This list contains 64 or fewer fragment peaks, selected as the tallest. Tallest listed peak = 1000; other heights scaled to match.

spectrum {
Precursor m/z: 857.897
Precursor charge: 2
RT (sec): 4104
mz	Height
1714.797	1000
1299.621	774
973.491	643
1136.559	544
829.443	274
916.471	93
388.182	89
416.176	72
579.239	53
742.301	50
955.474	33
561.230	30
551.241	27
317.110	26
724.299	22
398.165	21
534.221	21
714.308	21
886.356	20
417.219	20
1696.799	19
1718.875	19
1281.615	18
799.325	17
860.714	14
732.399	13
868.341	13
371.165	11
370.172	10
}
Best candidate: SGDGVYYGSPSIDELR
Match probability: 90%
Modified residues: none
Backbone bonds with an ion: 7 of 15
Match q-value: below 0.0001
Observed mass: 1713.779 Da
Fragment annotation:
b_4	317.110
a_5	388.182
b_5-H2O	398.165
b_5	416.176
a_6	551.241
b_6-H2O	561.230
b_6	579.239
a_7	714.308
b_7-H2O	724.299
y_6	732.399
b_7	742.301
b_8	799.325
y_7	829.443
b_9-H2O	868.341
b_9	886.356
y_8	916.471
y_9-H2O	955.474
y_9	973.491
y_10	1136.559
y_11-H2O	1281.615
y_11	1299.621
parent	1714.797

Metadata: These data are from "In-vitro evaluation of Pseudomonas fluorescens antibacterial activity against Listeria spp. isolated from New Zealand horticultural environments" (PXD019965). organism=Pseudomonas fluorescens. The proteins were cleaved with trypsin. Instrument | TripleTOF 6600.